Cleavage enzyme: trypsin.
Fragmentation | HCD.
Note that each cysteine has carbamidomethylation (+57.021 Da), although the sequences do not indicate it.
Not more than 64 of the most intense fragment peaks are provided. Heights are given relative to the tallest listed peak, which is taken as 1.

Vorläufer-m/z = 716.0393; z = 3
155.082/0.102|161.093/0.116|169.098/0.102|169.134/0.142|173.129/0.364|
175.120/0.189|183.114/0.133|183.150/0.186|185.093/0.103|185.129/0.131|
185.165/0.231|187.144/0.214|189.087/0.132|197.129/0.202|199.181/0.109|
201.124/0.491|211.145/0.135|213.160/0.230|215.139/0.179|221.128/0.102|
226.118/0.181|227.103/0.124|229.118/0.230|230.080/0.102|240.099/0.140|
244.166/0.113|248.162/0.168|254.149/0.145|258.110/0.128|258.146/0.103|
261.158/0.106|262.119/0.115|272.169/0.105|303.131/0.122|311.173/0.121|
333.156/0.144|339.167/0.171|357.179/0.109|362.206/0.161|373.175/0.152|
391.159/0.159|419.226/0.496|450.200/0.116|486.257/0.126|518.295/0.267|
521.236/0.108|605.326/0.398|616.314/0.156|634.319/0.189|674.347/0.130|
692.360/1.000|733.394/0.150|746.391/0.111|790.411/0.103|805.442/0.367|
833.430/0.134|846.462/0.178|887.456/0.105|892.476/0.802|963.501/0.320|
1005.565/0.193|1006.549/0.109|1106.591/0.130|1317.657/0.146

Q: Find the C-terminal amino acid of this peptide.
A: Residue: lysine (K).

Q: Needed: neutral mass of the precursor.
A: 2145.096 Da, which is the difference m/z − 1.00728 multiplied by 3.

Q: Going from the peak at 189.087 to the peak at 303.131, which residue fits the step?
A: The match is asparagine (N): gap 114.044, residue mass 114.043.

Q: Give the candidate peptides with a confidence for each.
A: TSNFALVGSYTLSLSSVGNTK
Match probability: 0.99

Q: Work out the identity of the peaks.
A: {"a2": 161.093, "internal LS-CO": 173.129, "internal LS-H2O": 183.114, "internal AL": 185.129, "internal LV-CO": 185.165, "internal TL-CO": 187.144, "b2": 189.087, "internal TL-H2O": 197.129, "internal LS": 201.124, "internal LV": 213.160, "internal TL": 215.139, "y2": 248.162, "internal NF": 262.119, "b3": 303.131, "internal NFA": 333.156, "y3": 362.206, "y4": 419.226, "b4": 450.200, "y5": 518.295, "b5": 521.236, "y6": 605.326, "b6-H2O": 616.314, "b6": 634.319, "y7-H2O": 674.347, "y7": 692.360, "b7": 733.394, "b8": 790.411, "y8": 805.442, "y9": 892.476, "y10": 1005.565}

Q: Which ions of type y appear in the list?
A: y2, y3, y4, y5, y6, y7, y8, y9 and y10.

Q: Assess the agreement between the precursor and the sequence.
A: A theoretical m/z of 716.0391 puts the error at +0.3 ppm.